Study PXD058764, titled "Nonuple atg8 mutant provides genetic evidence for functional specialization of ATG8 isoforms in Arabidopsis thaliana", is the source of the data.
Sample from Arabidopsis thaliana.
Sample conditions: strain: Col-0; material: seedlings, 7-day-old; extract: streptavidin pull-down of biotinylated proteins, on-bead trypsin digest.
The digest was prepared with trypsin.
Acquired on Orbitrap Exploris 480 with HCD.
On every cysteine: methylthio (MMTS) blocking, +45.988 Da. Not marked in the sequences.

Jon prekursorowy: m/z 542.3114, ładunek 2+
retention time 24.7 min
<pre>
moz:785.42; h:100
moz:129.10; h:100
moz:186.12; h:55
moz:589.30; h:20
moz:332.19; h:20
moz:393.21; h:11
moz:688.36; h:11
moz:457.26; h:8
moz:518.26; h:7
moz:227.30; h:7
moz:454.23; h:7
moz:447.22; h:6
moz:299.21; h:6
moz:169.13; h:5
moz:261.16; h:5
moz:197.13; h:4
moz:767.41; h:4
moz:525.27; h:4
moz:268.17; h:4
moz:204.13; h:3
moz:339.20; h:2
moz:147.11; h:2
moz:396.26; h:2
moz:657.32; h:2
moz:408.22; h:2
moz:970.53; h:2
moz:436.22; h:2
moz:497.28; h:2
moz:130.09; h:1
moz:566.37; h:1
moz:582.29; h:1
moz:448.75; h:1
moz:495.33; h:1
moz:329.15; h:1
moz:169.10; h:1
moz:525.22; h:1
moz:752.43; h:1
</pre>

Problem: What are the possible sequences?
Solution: LGKPVAADAGGK
P(correct): 0.99

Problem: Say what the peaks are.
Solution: y1 147.11, y2 204.13, y3 261.16, y4 332.19, y5 447.22, y6 518.26, y7 589.30, y8 688.36, y9 785.42, y9^2+ 393.21, y10^2+ 457.26, y11 970.53, b3 299.21, b4 396.26, b5 495.33, b6 566.37, b8 752.43, y1-H2O 129.10, y1-NH3 130.09, y2-H2O 186.12, y9-H2O 767.41, y10-NH3^2+ 448.75, int(PV-CO) 169.13, int(PV) 197.13, int(PVA) 268.17, int(AADA) 329.15, int(PVAA) 339.20, int(PVAAD) 454.23, int(PVAADA) 525.27

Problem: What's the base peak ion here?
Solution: The peak at m/z 785.42 comes from y9, that is, the last 9 residues (PVAADAGGK), charge 1+.